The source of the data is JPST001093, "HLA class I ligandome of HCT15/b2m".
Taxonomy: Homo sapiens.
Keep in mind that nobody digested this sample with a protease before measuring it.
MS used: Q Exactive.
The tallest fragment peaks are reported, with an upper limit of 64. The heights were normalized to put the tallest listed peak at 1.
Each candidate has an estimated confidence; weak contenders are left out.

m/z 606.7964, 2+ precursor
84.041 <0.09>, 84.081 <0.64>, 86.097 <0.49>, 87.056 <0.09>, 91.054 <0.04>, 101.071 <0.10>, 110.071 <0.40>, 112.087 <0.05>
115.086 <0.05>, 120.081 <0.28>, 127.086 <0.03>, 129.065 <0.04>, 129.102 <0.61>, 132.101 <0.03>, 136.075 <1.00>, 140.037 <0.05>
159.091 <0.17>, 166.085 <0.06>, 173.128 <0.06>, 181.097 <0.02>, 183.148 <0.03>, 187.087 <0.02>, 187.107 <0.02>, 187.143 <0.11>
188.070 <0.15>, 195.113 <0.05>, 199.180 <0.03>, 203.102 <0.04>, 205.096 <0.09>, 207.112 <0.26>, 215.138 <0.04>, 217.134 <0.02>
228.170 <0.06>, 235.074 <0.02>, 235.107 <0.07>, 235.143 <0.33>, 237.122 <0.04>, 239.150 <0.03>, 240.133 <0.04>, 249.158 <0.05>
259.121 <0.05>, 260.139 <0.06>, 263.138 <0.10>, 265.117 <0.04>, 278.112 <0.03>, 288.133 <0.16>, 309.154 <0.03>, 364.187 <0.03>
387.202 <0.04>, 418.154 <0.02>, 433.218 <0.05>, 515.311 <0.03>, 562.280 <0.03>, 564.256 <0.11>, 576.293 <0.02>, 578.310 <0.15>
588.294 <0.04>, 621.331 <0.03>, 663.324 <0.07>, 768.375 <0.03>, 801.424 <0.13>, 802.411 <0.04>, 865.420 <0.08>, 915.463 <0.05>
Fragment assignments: [(205.096, "y1 +W"), (564.256, "y4 +KQC"), (663.324, "y5 +V"), (263.138, "b2 +VY"), (364.187, "b3 +T"), (187.087, "y1-H2O"), (418.154, "y3-H2O"), (235.143, "a2"), (387.202, "int. TWV"), (84.081, "imm. K-NH3"), (101.071, "imm. Q"), (136.075, "imm. Y"), (159.091, "imm. W")]
Ranked matches:
1) VYTWVKQCW (very high)
Modified residues: none
Formula: C59H81N13O13S
Theoretical neutral mass: 1211.5798 Da
Error: -1.2 ppm
Explained intensity: 38%
Bond coverage: 5 of 8
Protein match: Uncharacterized protein C5orf34 (C5orf34, Q96MH7)
Location: 234-242
Organism: Homo sapiens
Order not shown by the fragments: V1-Y2, K6-C8